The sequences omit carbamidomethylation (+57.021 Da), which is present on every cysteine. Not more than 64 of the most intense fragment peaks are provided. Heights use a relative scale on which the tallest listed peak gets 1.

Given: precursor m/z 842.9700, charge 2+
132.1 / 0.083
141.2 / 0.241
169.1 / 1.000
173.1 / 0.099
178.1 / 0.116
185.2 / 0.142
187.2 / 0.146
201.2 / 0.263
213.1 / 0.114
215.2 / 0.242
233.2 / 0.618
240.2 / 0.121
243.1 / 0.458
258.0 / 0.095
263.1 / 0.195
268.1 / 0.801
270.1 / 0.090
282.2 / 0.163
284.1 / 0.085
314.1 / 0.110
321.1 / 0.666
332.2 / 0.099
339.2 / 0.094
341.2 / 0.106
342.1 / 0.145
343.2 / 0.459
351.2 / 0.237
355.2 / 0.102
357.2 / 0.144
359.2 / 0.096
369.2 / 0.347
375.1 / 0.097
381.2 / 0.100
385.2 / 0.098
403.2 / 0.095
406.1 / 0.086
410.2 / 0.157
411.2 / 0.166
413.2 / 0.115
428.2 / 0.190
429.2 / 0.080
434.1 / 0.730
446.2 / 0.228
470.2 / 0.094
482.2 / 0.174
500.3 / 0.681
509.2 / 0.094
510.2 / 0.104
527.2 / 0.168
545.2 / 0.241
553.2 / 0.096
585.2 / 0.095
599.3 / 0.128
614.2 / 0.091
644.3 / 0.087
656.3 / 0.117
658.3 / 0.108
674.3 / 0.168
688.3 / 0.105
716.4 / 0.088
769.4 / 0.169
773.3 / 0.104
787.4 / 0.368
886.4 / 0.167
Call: IEVSTDAAVLSVPAVTL (0.99)
PTMs: none
Monoisotopic mass: 1683.9295 Da
Intensity explained: 29%
Backbone bonds with an ion: 12 of 16
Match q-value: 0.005
Source protein: SPATS2-like protein (SPATS2L, Q9NUQ6)
Residues: 540-556
Organism: Homo sapiens
Peak annotations: 132.1 is y1; 215.2 is a2 or y2-H2O; 233.2 is y2; 243.1 is b2; 314.1 is a3 or y3-H2O; 332.2 is y3; 342.1 is b3; 403.2 is y4; 411.2 is b4-H2O; 429.2 is b4; 500.3 is y5; 599.3 is y6; 688.3 is a7; 716.4 is b7; 769.4 is b8-H2O; 787.4 is b8; 886.4 is b9

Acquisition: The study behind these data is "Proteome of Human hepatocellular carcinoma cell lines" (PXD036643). Source organism: Homo sapiens. Proteolysis was carried out with trypsin. Mass spectrometer Q Exactive HF, fragmentation HCD. The fragment scans are low resolution (about ±0.5 m/z).